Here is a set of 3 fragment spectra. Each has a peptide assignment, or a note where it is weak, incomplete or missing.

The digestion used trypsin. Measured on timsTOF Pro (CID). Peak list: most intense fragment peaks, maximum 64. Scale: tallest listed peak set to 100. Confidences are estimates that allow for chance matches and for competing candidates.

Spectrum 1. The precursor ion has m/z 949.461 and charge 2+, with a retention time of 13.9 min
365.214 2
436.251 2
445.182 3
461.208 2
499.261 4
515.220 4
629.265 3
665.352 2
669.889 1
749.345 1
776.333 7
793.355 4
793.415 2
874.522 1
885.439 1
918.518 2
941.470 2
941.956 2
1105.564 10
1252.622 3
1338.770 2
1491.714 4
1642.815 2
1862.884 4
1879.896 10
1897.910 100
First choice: QGAGFANFPSQQAASAFAK 0.90
Identified fragments:
m/z 365.21: y3
m/z 436.25: y4
m/z 461.21: b5
m/z 515.22: b6-NH3
m/z 629.27: b7-NH3
m/z 665.35: y7
m/z 776.33: b8-NH3
m/z 793.36: b8
m/z 793.42: y8
m/z 885.44: y18++
m/z 1105.56: y11
m/z 1252.62: y12
m/z 1897.91: p

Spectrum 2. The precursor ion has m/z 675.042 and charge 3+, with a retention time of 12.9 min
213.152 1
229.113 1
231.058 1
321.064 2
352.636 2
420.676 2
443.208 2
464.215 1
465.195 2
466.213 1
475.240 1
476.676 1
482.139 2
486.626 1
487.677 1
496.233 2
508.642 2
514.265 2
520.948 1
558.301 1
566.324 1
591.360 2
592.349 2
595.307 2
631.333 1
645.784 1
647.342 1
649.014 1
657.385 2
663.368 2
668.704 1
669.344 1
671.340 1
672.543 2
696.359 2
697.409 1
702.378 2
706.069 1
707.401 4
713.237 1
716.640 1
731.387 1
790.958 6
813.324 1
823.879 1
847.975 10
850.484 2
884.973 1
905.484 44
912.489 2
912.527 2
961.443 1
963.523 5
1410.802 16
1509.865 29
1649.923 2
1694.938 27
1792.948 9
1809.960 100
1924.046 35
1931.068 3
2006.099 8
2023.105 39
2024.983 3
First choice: VLDNAVTQIRPLQQ[+0.9840]QGIK with an M+1 precursor 0.30
Identified fragments:
m/z 496.23: b5-NH3
m/z 591.36: y10++
m/z 595.31: b6-NH3
m/z 668.70: p-H2O+++
m/z 696.36: b7-NH3
m/z 702.38: y6
m/z 790.96: y14++
m/z 847.98: y15++
m/z 905.48: y16++
m/z 912.53: y8
m/z 1410.80: y12
m/z 1509.87: y13
m/z 1694.94: y15
m/z 1792.95: y16-NH3
m/z 1809.96: y16

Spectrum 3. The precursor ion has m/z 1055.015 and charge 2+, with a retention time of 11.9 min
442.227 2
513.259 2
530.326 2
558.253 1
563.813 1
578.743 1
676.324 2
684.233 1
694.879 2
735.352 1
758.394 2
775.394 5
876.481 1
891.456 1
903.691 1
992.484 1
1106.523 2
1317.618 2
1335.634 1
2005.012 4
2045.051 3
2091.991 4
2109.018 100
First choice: GPTSVAYVEVNNNSM[+15.9949]LNVGK 0.90
Identified fragments:
m/z 442.23: b5
m/z 513.26: b6
m/z 530.33: y5
m/z 676.32: b7
m/z 775.39: b8
m/z 992.48: y9
m/z 1106.52: y10
m/z 1317.62: y12-NH3
m/z 2109.02: p